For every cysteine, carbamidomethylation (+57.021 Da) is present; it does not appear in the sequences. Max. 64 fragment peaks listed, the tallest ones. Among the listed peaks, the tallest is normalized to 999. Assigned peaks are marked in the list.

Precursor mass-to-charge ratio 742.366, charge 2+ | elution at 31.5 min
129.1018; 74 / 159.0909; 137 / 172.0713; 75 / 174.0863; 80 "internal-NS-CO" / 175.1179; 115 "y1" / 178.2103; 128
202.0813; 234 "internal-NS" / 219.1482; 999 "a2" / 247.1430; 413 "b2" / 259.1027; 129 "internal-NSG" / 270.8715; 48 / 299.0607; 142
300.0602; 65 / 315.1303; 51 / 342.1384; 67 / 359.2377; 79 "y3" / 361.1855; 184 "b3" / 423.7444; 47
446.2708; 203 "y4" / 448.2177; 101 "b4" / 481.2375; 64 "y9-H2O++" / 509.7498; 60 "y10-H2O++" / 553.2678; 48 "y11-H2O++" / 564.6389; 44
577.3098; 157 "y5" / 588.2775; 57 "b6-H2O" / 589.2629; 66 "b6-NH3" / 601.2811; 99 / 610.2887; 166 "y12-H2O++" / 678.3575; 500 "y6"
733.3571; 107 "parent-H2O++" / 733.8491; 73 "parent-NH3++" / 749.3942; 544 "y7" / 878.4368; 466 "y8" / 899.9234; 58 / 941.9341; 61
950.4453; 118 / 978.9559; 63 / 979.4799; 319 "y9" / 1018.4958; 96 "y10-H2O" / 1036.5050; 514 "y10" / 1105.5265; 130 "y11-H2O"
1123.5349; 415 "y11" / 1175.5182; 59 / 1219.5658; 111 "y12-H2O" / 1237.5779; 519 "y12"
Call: FVNSGTEATMSAIR [99%]
Modified residues: none
Elemental formula: C62H102N18O22S
Theoretical neutral mass: 1482.7137 Da
Explained intensity: 84%
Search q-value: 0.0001
Protein: Glutamate-1-semialdehyde 2,1-aminomutase (hemL, A0QR33)
Location: 129-142
Species: Mycolicibacterium smegmatis

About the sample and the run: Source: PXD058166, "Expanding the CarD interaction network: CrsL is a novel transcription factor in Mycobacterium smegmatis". Organism(s): Mycolicibacterium smegmatis. FLAG pull-downs were used to find interaction partners of the essential transcription factor CarD and of ApeB in Mycobacterium smegmatis. Eluates from CarD-FLAG, ApeB-FLAG and untagged wild-type strains were analysed at exponential and stationary growth phase, one run each. Conditions of this sample: material: cells; genotype: ApeB-FLAG; treatment: anhydrotetracycline induction; dose: 10 ng/mL anhydrotetracycline; time: stationary phase (24 h); medium: Middlebrook 7H9 with 0.2% glycerol and 0.05% Tween 80; extract: anti-FLAG immunoprecipitation eluate. Enzyme: trypsin. Fragmentation was carried out by HCD, with Orbitrap Fusion Lumos as the instrument.